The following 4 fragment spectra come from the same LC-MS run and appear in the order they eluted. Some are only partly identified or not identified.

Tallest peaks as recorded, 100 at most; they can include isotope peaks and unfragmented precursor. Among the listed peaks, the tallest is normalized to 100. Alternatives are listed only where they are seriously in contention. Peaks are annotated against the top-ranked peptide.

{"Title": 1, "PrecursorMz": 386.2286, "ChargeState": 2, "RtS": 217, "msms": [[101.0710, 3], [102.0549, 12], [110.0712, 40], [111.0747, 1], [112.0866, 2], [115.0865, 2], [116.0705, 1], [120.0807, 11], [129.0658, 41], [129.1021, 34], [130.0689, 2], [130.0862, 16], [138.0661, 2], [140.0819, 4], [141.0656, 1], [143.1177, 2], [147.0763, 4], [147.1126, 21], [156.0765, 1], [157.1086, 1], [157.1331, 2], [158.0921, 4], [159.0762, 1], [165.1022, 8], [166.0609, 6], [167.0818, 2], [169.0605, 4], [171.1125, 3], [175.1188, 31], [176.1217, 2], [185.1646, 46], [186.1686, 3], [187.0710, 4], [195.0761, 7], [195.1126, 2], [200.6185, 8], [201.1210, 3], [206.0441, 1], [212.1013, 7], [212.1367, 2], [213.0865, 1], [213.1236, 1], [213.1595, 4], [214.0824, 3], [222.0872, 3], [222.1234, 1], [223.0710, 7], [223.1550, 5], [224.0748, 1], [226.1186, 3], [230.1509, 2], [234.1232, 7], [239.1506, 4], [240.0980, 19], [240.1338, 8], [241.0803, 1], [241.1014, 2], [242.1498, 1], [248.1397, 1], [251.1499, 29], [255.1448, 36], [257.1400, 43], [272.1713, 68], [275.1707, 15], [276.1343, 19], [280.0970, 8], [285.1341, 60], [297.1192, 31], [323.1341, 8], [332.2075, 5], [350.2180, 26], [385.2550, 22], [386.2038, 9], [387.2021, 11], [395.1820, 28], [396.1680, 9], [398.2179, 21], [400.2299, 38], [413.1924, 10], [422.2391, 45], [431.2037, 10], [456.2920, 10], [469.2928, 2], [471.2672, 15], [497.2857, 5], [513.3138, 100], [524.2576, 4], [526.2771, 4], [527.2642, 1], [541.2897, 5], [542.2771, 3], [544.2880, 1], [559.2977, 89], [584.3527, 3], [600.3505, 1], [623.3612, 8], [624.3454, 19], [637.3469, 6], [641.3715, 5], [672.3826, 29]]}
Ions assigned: none
Leading candidate: no peptide assigned
Measured neutral mass: 770.443 Da

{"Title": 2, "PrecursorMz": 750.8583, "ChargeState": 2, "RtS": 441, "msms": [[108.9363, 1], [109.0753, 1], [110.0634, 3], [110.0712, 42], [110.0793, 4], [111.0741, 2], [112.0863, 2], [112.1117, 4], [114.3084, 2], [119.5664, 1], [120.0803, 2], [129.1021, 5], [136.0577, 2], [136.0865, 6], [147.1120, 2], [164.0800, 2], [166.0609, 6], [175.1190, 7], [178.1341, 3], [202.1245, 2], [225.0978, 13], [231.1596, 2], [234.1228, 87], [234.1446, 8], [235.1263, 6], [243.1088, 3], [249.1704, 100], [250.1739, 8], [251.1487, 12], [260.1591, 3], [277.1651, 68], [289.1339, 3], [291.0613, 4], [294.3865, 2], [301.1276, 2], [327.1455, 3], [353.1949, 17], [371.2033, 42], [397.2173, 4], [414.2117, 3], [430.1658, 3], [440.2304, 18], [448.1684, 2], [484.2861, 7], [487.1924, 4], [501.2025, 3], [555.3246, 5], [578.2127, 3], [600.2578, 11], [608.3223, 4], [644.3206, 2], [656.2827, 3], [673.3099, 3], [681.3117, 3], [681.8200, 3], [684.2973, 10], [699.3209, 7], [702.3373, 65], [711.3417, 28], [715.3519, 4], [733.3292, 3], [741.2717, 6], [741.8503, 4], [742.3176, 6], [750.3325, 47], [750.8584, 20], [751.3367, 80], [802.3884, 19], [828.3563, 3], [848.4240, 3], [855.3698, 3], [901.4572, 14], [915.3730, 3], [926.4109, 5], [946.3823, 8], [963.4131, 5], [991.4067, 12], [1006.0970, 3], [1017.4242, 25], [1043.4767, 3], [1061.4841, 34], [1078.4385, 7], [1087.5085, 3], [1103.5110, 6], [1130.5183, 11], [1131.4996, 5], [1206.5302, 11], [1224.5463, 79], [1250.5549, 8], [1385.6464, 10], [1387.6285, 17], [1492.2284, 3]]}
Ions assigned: none
Leading candidate: unidentified
Measured neutral mass: 1499.702 Da

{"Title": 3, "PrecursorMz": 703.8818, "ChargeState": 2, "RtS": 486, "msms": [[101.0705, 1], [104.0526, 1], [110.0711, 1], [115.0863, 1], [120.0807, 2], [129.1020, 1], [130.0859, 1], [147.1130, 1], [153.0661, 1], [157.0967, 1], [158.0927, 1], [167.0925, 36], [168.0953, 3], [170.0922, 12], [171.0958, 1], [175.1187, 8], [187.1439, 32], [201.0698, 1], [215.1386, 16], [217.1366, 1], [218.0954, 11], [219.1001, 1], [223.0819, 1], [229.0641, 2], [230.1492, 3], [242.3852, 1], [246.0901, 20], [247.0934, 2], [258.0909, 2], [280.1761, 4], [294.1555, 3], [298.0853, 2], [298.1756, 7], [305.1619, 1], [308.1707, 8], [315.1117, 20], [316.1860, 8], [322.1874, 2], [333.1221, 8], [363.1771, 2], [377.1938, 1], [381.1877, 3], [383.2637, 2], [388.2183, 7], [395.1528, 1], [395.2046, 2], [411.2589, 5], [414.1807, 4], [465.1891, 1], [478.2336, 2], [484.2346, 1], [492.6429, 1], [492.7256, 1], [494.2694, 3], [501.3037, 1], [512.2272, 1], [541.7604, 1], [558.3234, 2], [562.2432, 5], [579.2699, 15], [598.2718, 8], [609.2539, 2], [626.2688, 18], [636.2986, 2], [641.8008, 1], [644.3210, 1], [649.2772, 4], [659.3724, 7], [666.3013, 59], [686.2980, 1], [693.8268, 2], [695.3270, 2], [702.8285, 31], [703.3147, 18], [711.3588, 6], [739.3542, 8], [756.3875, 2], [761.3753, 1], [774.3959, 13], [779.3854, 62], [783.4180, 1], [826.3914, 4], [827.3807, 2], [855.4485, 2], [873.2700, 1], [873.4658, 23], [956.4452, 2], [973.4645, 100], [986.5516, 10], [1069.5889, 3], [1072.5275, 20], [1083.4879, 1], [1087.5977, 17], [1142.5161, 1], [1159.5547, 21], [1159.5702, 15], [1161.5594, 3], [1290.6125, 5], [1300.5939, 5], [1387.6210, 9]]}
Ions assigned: none
Leading candidate: unassigned
Measured neutral mass: 1405.749 Da

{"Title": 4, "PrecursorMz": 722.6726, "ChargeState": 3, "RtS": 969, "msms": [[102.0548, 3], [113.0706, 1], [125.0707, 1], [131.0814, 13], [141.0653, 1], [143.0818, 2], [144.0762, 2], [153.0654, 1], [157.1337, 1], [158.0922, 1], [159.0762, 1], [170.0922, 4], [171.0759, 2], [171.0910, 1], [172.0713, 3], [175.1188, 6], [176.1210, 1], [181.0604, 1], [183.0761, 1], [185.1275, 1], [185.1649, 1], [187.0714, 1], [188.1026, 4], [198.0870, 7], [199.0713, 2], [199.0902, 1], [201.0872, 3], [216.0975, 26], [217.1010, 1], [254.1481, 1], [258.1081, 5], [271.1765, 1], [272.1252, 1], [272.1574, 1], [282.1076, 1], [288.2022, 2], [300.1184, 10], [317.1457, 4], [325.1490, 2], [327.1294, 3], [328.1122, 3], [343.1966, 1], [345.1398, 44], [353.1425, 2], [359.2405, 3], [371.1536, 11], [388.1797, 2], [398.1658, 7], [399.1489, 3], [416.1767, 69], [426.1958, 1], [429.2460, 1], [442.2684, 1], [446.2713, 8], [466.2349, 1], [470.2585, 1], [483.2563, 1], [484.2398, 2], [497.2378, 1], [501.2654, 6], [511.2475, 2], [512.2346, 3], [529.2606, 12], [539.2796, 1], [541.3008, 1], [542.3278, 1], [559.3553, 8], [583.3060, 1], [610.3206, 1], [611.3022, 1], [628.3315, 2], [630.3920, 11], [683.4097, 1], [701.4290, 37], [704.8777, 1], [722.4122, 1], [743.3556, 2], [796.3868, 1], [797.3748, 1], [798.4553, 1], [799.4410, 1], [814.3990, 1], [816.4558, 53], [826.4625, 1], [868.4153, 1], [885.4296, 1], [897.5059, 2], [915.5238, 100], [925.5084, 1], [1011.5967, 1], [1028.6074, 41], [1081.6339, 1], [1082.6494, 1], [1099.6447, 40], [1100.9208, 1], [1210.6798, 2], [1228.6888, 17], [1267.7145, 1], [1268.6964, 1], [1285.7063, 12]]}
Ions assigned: none
Leading candidate: unidentified
Measured neutral mass: 2164.996 Da

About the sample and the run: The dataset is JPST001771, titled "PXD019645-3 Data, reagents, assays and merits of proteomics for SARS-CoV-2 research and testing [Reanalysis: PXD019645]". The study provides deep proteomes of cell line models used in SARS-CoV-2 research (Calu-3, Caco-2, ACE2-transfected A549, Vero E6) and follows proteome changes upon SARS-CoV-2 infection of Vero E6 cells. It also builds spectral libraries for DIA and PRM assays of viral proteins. Conditions of this sample: material: cells. The digestion used trypsin. Measurements were performed with Orbitrap Fusion Lumos as the instrument.